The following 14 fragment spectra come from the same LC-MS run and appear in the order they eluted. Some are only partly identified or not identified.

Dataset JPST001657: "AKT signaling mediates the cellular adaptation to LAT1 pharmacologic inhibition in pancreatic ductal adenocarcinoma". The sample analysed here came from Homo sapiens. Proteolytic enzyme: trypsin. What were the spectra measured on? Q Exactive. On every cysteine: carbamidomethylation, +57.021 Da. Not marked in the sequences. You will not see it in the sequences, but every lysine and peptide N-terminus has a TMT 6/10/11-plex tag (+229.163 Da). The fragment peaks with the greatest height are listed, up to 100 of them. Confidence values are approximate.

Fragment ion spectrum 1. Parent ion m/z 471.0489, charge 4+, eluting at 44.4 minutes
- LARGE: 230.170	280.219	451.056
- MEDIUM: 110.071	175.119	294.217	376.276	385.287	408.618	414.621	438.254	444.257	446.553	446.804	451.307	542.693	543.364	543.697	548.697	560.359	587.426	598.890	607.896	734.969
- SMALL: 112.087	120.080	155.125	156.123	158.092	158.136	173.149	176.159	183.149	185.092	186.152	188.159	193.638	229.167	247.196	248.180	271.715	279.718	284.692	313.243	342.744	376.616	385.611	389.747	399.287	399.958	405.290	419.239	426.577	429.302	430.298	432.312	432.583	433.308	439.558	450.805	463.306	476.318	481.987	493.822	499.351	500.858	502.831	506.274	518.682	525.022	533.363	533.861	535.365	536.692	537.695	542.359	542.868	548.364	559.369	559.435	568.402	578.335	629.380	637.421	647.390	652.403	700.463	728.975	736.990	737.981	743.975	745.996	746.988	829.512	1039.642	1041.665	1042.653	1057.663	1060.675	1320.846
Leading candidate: KPIKS[+79.9663]PSK
Certainty: 0.99
Lower-ranked matches: none close
PTMs: phosphorylation on S5 | Precursor error: -0.4 ppm | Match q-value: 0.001
Peak assignments:
mz,ion
230.17,intact tag
294.22,b(1)++
342.74,b(2)++
376.28,y(1)
385.61,b(4)+++
399.29,b(3)++
446.55,parent-H3PO4++++
446.80,parent-H3PO4++++ 13C
463.31,y(2)
493.82,y(5)-H3PO4++
559.44,a(1)
560.36,y(3)
587.43,b(1)
598.89,y(7)-H3PO4++
629.38,y(4)-H3PO4
652.40,b(5)-H2O++

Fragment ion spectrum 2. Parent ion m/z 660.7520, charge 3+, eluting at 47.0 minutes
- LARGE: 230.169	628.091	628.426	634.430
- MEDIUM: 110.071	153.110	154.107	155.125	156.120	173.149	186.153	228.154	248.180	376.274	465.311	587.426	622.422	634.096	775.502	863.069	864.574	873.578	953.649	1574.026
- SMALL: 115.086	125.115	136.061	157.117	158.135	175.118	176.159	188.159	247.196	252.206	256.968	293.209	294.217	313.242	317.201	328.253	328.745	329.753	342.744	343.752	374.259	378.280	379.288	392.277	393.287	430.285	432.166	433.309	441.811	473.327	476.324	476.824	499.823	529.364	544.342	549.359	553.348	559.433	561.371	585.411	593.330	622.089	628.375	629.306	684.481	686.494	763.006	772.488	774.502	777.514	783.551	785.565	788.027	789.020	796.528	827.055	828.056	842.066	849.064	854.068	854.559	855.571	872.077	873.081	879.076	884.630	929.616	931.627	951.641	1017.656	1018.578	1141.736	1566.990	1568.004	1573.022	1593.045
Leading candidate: KVPVS[+79.9663]KTPK
Certainty: 0.90
Lower-ranked matches: none close
PTMs: phosphorylation on S5 | Precursor error: -0.7 ppm | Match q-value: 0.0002
Peak assignments:
mz,ion
230.17,intact tag
294.22,b(1)++
343.75,b(2)++
376.27,y(1)
392.28,b(3)++
441.81,b(4)++
473.33,y(2)
476.32,b(5)-H3PO4++
559.43,a(1)
587.43,b(1)
628.09,parent-H3PO4+++
628.43,parent-H3PO4+++ 13C
686.49,b(2)
783.55,b(3)
931.63,y(4)
951.64,b(5)-H3PO4

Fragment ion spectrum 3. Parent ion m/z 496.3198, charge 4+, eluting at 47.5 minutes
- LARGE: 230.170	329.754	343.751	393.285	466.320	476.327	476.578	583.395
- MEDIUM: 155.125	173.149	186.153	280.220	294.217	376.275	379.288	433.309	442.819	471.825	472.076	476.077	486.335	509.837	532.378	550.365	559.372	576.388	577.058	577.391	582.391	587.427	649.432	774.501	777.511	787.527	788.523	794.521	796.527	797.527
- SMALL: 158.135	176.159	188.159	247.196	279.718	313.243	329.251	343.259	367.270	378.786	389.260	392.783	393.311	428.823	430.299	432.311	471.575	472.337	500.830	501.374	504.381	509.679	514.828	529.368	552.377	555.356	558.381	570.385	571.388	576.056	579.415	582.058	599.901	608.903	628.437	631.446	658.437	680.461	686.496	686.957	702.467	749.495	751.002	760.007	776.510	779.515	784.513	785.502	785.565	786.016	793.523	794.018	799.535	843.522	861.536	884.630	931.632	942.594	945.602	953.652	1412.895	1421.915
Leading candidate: KVVVS[+79.9663]PTKK
Certainty: 0.99
Lower-ranked matches: none close
PTMs: phosphorylation on S5 | Precursor error: -0.6 ppm | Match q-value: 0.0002
Peak assignments:
mz,ion
230.17,intact tag
294.22,b(1)++
343.75,b(2)++
367.27,y(2)++
376.28,y(1)
393.29,b(3)++
442.82,b(4)++
466.32,y(4)++
471.83,parent-H3PO4++++
472.08,parent-H3PO4++++ 13C
500.83,y(5)-H3PO4++
550.37,y(6)-H3PO4++
587.43,b(1)
599.90,y(7)-H3PO4++
649.43,y(8)-H3PO4++
686.50,b(2)
785.57,b(3)
884.63,b(4)
931.63,y(4)
953.65,b(5)-H3PO4

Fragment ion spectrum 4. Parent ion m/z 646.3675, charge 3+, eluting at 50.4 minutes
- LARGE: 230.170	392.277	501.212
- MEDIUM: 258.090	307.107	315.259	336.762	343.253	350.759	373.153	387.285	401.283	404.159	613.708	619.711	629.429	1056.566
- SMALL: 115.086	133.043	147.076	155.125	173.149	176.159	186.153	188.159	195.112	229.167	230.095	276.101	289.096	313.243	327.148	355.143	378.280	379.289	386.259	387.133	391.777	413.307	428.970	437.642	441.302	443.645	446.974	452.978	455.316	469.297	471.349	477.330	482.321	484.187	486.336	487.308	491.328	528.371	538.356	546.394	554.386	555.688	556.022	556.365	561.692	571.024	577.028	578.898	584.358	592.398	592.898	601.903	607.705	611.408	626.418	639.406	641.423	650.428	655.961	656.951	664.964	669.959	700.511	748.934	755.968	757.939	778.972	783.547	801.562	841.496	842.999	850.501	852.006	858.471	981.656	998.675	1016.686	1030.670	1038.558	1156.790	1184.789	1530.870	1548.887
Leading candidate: LKT[+79.9663]PTKPPCQ
Certainty: 0.95
Lower-ranked matches: none close
PTMs: phosphorylation on T3 | Precursor error: -1.0 ppm
Peak assignments:
mz,ion
133.04,imm C(cam)
147.08,y(1)
230.17,intact tag
289.10,y(2)-H2O
307.11,y(2)
315.26,a(1)
343.25,b(1)
350.76,b(2)++
355.14,internal-PPC
387.13,y(3)-NH3
392.28,b(3)-H3PO4++
404.16,y(3)
484.19,y(4)-NH3
491.33,b(5)-H3PO4++
501.21,y(4)
538.36,internal-PTK-H2O
556.37,internal-PTK
613.71,parent-H3PO4+++
669.96,b(6)-H3PO4++
700.51,b(2)
748.93,y(9)-H3PO4++
783.55,b(3)-H3PO4
858.47,y(5)
981.66,b(5)-H3PO4
1038.56,y(7)-H2O
1056.57,y(7)

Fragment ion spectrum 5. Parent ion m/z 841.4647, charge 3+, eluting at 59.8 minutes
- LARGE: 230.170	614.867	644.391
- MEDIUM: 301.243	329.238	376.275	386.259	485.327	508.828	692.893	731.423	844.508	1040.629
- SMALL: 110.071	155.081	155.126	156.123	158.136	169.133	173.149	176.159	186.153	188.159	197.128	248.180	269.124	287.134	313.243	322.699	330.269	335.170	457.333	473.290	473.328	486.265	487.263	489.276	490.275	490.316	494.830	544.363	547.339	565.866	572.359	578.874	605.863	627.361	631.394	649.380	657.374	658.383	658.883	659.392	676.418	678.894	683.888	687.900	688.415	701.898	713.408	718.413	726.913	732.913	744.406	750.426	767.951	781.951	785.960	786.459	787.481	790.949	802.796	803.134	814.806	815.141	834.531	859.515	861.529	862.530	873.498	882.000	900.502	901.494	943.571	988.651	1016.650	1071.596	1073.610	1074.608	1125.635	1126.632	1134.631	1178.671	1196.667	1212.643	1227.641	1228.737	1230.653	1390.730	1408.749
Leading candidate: VGVSSKPDSS[+79.9663]PVLSPGNK
Certainty: 0.85
Lower-ranked matches: VGVSSKPDS[+79.9663]SPVLSPGNK 0.10
PTMs: phosphorylation on S10 | Precursor error: -1.5 ppm
Peak assignments (top candidate):
mz,ion
155.08,internal-PG
169.13,internal-PV-CO
197.13,internal-PV
230.17,intact tag
269.12,internal-PGN
301.24,a(1)
322.70,y(4)++
329.24,b(1)
376.28,y(1)
386.26,b(2)
457.33,a(3)
473.29,y(2)-NH3
485.33,b(3)
490.32,y(2)
508.83,b(6)++
544.36,a(4)
547.34,y(3)
572.36,b(4)
605.86,b(8)-H2O++
614.87,b(8)++
627.36,y(4)-NH3
631.39,a(5)
644.39,y(4)
649.38,b(9)-H2O++
657.37,internal-SKPD
658.38,b(9)++
658.88,b(9)++ 13C
659.39,b(5)
692.89,b(10)-H3PO4++
713.41,y(5)-H2O
731.42,y(5)
790.95,b(12)-H3PO4++
844.51,y(6)
943.57,y(7)
988.65,a(6)
1016.65,b(6)
1040.63,y(8)
1228.74,b(8)
1408.75,y(12)-H3PO4

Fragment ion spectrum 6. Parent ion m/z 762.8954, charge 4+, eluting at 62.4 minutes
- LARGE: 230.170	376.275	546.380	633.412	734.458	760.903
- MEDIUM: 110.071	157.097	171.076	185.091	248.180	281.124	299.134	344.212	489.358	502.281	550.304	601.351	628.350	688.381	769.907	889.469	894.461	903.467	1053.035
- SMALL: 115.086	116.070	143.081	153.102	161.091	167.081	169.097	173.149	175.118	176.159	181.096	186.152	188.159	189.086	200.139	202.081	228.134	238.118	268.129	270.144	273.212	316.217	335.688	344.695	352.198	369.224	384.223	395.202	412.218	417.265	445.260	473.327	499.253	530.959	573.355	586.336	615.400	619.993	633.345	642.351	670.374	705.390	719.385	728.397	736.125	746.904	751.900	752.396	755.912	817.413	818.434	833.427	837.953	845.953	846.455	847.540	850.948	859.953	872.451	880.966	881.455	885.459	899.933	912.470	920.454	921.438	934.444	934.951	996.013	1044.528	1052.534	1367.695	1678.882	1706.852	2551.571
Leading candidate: NTGVSPASRPSPGT[+79.9663]PTSPSNLTSGLK
Certainty: 0.45
Lower-ranked matches: NTGVSPASRPSPGTPTS[+79.9663]PSNLTSGLK 0.20; NTGVSPASRPSPGTPT[+79.9663]SPSNLTSGLK 0.20; NTGVSPASRPS[+79.9663]PGTPTSPSNLTSGLK 0.05; something unlisted 0.10
Peak assignments (top candidate):
mz,ion
157.10,internal-GV
161.09,internal-TS-CO
167.08,internal-SP-H2O
169.10,internal-PA
171.08,internal-TS-H2O
185.09,internal-SP
189.09,internal-TS
200.14,internal-NL-CO
202.08,internal-SN
228.13,internal-NL
230.17,intact tag
281.12,internal-PSN-H2O
299.13,internal-PSN
316.22,a(1)
344.21,b(1)
376.28,y(1)
412.22,internal-PSNL
417.27,a(2)
445.26,b(2)
489.36,y(2)
502.28,b(3)
546.38,y(3)
550.30,b(9)++
573.36,a(4)
601.35,b(4)
615.40,y(4)-H2O
633.35,b(11)-H2O++
633.41,y(4)
642.35,b(11)++
670.37,b(5)-H2O
688.38,b(5)
719.39,b(13)++
734.46,y(5)
760.90,b(14)-H3PO4++
847.54,y(6)
859.95,b(16)-H3PO4++
899.93,b(16)-H2O++
903.47,b(17)-H3PO4++
1044.53,y(18)-H2O++
1052.53,b(20)-H3PO4++
1053.04,b(20)-H3PO4++ 13C

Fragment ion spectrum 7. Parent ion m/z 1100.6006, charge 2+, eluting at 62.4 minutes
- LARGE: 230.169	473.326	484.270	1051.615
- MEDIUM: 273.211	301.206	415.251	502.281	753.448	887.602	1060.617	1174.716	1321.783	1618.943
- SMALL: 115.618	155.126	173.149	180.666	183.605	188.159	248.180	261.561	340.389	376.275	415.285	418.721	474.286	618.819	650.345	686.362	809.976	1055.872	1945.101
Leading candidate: ANS[+79.9663]PSLFGTEGKPK
Certainty: 0.98
Lower-ranked matches: none close
PTMs: phosphorylation on S3 | Precursor error: -1.9 ppm | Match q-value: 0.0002
Peak assignments:
mz,ion
230.17,intact tag
273.21,a(1)
301.21,b(1)
376.28,y(1)
415.25,b(2)
415.29,internal-GK
473.33,y(2)
484.27,b(3)-H3PO4
809.98,y(11)++
887.60,y(4)
1051.62,parent-H3PO4++
1174.72,y(7)
1321.78,y(8)
1618.94,y(11)

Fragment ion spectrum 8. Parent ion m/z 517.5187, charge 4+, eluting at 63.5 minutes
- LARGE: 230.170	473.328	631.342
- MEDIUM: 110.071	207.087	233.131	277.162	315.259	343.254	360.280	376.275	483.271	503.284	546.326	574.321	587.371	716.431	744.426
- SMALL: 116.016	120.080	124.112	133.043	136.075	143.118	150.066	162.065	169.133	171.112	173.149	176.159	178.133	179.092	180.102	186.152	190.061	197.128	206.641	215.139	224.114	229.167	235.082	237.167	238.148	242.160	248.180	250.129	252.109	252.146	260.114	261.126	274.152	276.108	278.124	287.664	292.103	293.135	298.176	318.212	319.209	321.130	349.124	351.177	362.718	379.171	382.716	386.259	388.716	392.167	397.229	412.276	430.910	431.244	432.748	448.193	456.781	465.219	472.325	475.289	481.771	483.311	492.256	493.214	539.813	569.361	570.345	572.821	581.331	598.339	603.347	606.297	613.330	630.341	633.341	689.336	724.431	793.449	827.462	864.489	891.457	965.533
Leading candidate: LCAGIM[+15.9949]ITAS[+79.9663]HNPK
Certainty: 0.99
Lower-ranked matches: none close
PTMs: oxidation on M6 and phosphorylation on S10 | Precursor error: -0.1 ppm
Peak assignments:
mz,ion
110.07,imm H
133.04,imm C(cam)
143.12,internal-GI-CO
171.11,internal-GI
197.13,internal-IT-H2O
215.14,internal-IT
224.11,internal-HN-CO
230.17,intact tag
233.13,internal-IM[+15.9949]-CO
237.17,y(2)++
252.11,internal-HN
261.13,internal-IM[+15.9949]
315.26,a(1)
343.25,b(1)
362.72,y(4)++
376.28,y(1)
397.23,y(5)-H3PO4++
432.75,y(6)-H3PO4++
473.33,y(2)
475.29,a(2)
483.27,y(7)-H3PO4++
503.28,b(2)
539.81,y(8)-H3PO4++
546.33,a(3)
569.36,y(3)-H2O
570.35,y(3)-NH3
574.32,b(3)
587.37,y(3)
603.35,a(4)
613.33,b(4)-H2O
631.34,b(4)
716.43,a(5)
724.43,y(4)
744.43,b(5)
793.45,y(5)-H3PO4
827.46,b(6)-CH4SO
864.49,y(6)-H3PO4
891.46,b(6)
965.53,y(7)-H3PO4

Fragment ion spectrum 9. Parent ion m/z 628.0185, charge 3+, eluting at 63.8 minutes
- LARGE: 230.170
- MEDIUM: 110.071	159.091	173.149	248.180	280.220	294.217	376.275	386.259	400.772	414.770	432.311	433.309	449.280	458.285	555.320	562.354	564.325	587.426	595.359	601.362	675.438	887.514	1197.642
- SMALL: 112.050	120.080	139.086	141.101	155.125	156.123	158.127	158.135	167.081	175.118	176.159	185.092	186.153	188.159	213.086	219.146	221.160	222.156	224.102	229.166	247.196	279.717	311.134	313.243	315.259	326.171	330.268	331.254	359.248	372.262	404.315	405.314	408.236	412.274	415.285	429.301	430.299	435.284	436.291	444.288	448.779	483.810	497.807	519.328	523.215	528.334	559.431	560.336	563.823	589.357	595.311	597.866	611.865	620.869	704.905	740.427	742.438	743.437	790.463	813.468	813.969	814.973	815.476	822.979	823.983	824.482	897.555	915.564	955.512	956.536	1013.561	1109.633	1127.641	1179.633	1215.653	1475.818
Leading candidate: KPSGS[+79.9663]PDLWK
Certainty: 0.99
Lower-ranked matches: none close
PTMs: phosphorylation on S5 | Precursor error: -1.8 ppm | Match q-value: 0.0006
Peak assignments:
mz,ion
159.09,imm W
167.08,internal-PS-H2O
185.09,internal-PS
213.09,internal-PD
230.17,intact tag
294.22,b(1)++
326.17,internal-PDL
359.25,y(1)-NH3
376.28,y(1)
386.26,b(3)++
414.77,b(4)++
449.28,b(5)-H3PO4++
497.81,b(6)-H3PO4++
555.32,b(7)-H3PO4++
559.43,a(1)
562.35,y(2)
587.43,b(1)
595.36,parent-H3PO4+++
611.87,b(8)-H3PO4++
675.44,y(3)
704.91,b(9)-H3PO4++
790.46,y(4)
887.51,y(5)
897.56,b(5)-H3PO4
956.54,y(6)-H3PO4
1013.56,y(7)-H3PO4
1109.63,b(7)-H3PO4
1197.64,y(9)-H3PO4

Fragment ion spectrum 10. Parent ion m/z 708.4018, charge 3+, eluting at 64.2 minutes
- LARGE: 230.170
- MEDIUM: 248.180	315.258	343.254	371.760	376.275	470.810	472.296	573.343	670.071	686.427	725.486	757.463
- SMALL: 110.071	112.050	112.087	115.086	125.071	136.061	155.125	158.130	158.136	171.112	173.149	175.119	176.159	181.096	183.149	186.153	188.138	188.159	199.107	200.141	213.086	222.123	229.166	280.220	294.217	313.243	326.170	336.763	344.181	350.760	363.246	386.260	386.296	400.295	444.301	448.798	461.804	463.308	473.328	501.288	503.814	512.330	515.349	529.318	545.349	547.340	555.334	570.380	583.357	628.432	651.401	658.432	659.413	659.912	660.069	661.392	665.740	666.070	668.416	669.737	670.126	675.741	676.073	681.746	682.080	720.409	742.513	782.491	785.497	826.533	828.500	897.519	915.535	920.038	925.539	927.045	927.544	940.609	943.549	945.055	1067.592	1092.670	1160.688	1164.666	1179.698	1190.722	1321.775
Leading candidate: IETIAASST[+79.9663]PTPIRK
Certainty: 0.95
Lower-ranked matches: none close
PTMs: phosphorylation on T9 | Precursor error: +1.5 ppm
Peak assignments:
mz,ion
112.09,imm R-NH3
230.17,intact tag
315.26,a(1)
326.17,internal-ETI-H2O
343.25,b(1)
344.18,internal-ETI
363.25,y(4)-NH3++
371.76,y(4)++
376.28,y(1)
444.30,a(2)
461.80,y(6)-H2O++
470.81,y(6)++
472.30,b(2)
512.33,y(7)-H3PO4++
515.35,y(2)-NH3
545.35,a(3)
555.33,b(3)-H2O
573.34,b(3)
628.43,y(3)-NH3
658.43,a(4)
668.42,b(4)-H2O
675.74,parent-H3PO4+++
676.07,parent-H3PO4+++ 13C
686.43,b(4)
725.49,y(4)-NH3
742.51,y(4)
757.46,b(5)
826.53,y(5)-NH3
828.50,b(6)
897.52,b(7)-H2O
915.54,b(7)
940.61,y(6)

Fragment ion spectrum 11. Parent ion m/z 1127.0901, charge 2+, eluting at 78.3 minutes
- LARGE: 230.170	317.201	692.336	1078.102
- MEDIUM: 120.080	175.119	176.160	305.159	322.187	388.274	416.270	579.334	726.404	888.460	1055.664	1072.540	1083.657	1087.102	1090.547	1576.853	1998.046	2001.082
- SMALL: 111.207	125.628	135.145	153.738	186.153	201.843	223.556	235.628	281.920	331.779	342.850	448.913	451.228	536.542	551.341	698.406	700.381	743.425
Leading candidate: SVYFKPSLT[+79.9663]PSGEFR
Certainty: 0.95
Lower-ranked matches: none close
PTMs: phosphorylation on T9 | Precursor error: +0.4 ppm
Peak assignments:
mz,ion
120.08,imm F
175.12,y(1)
230.17,intact tag
305.16,y(2)-NH3
317.20,b(1)
322.19,y(2)
388.27,a(2)
416.27,b(2)
451.23,y(3)
551.34,a(3)
579.33,b(3)
692.34,y(6)
698.41,a(4)
726.40,b(4)
888.46,y(8)-H3PO4
1055.66,a(5)
1072.54,y(10)-H3PO4
1078.10,parent-H3PO4++
1083.66,b(5)
1576.85,y(12)-H3PO4

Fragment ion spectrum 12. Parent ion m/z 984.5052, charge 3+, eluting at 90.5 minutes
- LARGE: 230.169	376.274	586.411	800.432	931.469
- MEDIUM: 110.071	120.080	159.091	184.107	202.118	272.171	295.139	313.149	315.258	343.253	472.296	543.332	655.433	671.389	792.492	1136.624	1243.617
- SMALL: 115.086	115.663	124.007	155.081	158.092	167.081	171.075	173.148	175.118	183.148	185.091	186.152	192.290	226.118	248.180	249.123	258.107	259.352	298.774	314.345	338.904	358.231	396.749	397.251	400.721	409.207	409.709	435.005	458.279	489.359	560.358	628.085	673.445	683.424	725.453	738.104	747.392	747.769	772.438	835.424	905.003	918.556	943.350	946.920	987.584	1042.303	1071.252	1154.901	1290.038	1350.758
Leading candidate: LEAQEMPSQLFTLGASEHS[+79.9663]PLK
Certainty: 0.98
Lower-ranked matches: none close
PTMs: phosphorylation on S19 | Precursor error: +0.7 ppm
Peak assignments:
mz,ion
110.07,imm H
120.08,imm F
167.08,internal-PS-H2O
185.09,internal-PS
230.17,intact tag
249.12,internal-FT
258.11,internal-QE
295.14,internal-PSQ-H2O
313.15,internal-PSQ
315.26,a(1)
343.25,b(1)
376.27,y(1)
396.75,y(5)-H3PO4++
472.30,b(2)
489.36,y(2)
543.33,b(3)
586.41,y(3)
655.43,y(4)-H3PO4
671.39,b(4)
772.44,a(5)
792.49,y(5)-H3PO4
800.43,b(5)
931.47,b(6)
1136.62,y(9)-H3PO4
1243.62,b(9)
1350.76,y(11)-H3PO4

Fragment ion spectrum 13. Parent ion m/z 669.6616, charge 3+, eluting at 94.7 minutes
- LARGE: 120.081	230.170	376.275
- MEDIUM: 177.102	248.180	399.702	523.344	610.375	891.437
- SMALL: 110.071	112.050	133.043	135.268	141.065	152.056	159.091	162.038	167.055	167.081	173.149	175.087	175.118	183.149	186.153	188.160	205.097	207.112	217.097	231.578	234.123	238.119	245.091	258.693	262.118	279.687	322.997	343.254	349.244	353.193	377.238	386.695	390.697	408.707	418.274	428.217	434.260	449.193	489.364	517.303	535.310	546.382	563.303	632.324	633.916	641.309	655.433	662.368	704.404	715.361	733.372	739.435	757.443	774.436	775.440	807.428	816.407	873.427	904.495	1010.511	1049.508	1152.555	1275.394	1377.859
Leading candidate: FGES[+79.9663]TTGFNFSFK
Certainty: 0.60
Lower-ranked matches: FGEST[+79.9663]TGFNFSFK 0.20; FGESTT[+79.9663]GFNFSFK 0.15
Peak assignments (top candidate):
mz,ion
120.08,imm F
177.10,internal-GF-CO
205.10,internal-GF
230.17,intact tag
234.12,internal-FN-CO
262.12,internal-FN
349.24,a(1)
376.28,y(1)
377.24,b(1)
434.26,b(2)
523.34,y(2)
535.31,a(3)
563.30,b(3)
610.38,y(3)
632.32,b(4)-H3PO4
733.37,b(5)-H3PO4
739.44,y(4)-H2O
757.44,y(4)
891.44,b(7)-H3PO4
1152.56,b(9)-H3PO4

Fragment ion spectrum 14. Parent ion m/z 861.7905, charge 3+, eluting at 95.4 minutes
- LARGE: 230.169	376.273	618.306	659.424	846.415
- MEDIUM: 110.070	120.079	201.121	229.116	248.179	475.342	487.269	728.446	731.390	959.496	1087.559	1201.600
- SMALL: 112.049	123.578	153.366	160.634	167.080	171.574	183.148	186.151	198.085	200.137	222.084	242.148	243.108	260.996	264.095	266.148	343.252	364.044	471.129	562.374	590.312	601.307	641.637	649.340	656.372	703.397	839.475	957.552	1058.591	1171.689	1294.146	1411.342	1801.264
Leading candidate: EQMIDLQNLLTTQS[+79.9663]PSVK
Certainty: 0.98
Lower-ranked matches: none close
PTMs: phosphorylation on S14 | Precursor error: +2.5 ppm
Peak assignments:
mz,ion
201.12,internal-ID-CO
229.12,internal-ID
230.17,intact tag
242.15,internal-LQ
243.11,internal-QN
376.27,y(1)
475.34,y(2)
487.27,b(2)
562.37,y(3)
590.31,a(3)
618.31,b(3)
659.42,y(4)
703.40,a(4)
728.45,y(5)-H3PO4
731.39,b(4)
846.42,b(5)
957.55,y(7)-H3PO4
959.50,b(6)
1058.59,y(8)-H3PO4
1087.56,b(7)
1171.69,y(9)-H3PO4
1201.60,b(8)